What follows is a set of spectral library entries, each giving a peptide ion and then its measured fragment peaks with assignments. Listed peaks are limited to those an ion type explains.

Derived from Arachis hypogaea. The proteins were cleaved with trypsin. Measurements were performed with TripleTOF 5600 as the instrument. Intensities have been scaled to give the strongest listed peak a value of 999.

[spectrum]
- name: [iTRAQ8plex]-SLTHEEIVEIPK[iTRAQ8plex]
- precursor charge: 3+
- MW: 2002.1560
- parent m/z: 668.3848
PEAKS
mass=110.07, height=978 <immonium H>
mass=305.21, height=468 <tag ion>
mass=392.24, height=162 <b1>
mass=433.31, height=196 <y1-H2O>
mass=505.33, height=300 <b2>
mass=548.37, height=836 <y2>
mass=588.36, height=249 <b3-H2O>
mass=606.37, height=243 <b3>
mass=743.43, height=324 <b4>
mass=872.47, height=486 <b5>
mass=1001.52, height=999 <b6>
mass=1114.60, height=399 <b7>
Assignment confidence: confident, 99%

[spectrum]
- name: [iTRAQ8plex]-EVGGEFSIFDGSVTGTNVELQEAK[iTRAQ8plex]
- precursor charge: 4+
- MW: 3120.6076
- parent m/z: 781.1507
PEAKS
mass=434.26, height=623 <b1>
mass=451.31, height=999 <y1>
mass=522.35, height=596 <y2>
mass=533.32, height=457 <b2>
mass=590.36, height=192 <b3>
mass=647.38, height=381 <b4>
mass=651.39, height=365 <y3>
mass=776.40, height=689 <b5>
mass=779.46, height=341 <y4>
mass=860.46, height=257 <y14-NH3^2>
mass=923.46, height=273 <b6>
mass=992.50, height=662 <b7-H2O>
mass=1021.58, height=282 <y6>
mass=1105.57, height=201 <b8-H2O>
mass=1123.60, height=478 <b8>
Assignment confidence: confident, 99%

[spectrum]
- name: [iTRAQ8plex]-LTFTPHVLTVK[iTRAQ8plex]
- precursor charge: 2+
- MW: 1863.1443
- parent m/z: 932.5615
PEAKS
mass=305.22, height=307 <tag ion>
mass=390.30, height=108 <a1>
mass=418.30, height=551 <b1>
mass=451.32, height=999 <y1>
mass=550.39, height=203 <y2>
mass=651.43, height=176 <y3>
mass=666.42, height=308 <b3>
mass=739.47, height=110 <a4>
mass=749.46, height=132 <b4-H2O>
mass=764.52, height=286 <y4>
mass=767.46, height=529 <b4>
mass=1097.72, height=445 <y7>
mass=1195.71, height=131 <b8-H2O>
mass=1198.77, height=132 <y8>
mass=1296.79, height=181 <b9-H2O>
mass=1446.89, height=287 <y10>
Assignment confidence: confident, 99%

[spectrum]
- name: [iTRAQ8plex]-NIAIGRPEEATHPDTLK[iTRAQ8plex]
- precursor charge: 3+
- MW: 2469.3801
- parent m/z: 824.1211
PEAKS
mass=110.07, height=203 <immonium H>
mass=314.14, height=123 <int PDT>
mass=419.25, height=468 <b1>
mass=451.32, height=190 <y1>
mass=504.34, height=94 <a2>
mass=532.34, height=82 <b2>
mass=564.40, height=66 <y2>
mass=716.45, height=62 <b4>
mass=797.43, height=78 <b12^2>
mass=818.14, height=52 <p-H2O^3>
mass=877.52, height=235 <y5>
mass=903.47, height=78 <b14^2>
mass=912.56, height=52 <b6-NH3>
mass=929.59, height=71 <b6>
mass=970.03, height=44 <y15^2>
mass=1355.75, height=45 <b10>
mass=1456.80, height=98 <b11>
mass=1889.00, height=60 <b15-H2O>
mass=2470.38, height=999 <p>
Assignment confidence: confident, 99%

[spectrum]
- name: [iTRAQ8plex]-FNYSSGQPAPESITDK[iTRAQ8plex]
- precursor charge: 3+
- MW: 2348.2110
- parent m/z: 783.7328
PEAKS
mass=136.07, height=240 <immonium Y>
mass=169.10, height=95 <int PA>
mass=186.09, height=62 <int GQ>
mass=199.11, height=245 <int PE-CO>
mass=227.10, height=368 <int PE>
mass=273.12, height=81 <int SGQ>
mass=296.13, height=228 <int PES-H2O>
mass=314.13, height=284 <int PES>
mass=395.19, height=66 <int PAPE>
mass=424.28, height=116 <a1>
mass=451.32, height=524 <y1>
mass=452.28, height=219 <b1>
mass=538.33, height=73 <a2>
mass=566.33, height=999 <b2>
mass=667.40, height=377 <y3>
mass=701.39, height=148 <a3>
mass=729.39, height=441 <b3>
mass=780.49, height=94 <y4>
mass=798.40, height=88 <b4-H2O>
mass=816.43, height=208 <b4>
mass=867.50, height=235 <y5>
mass=903.45, height=109 <b5>
mass=942.46, height=69 <b6-H2O>
mass=960.47, height=186 <b6>
mass=1060.54, height=69 <a7>
mass=1088.53, height=629 <b7>
mass=1093.60, height=510 <y7>
mass=1164.65, height=73 <y8>
mass=1256.64, height=67 <b9>
Assignment confidence: confident, 99%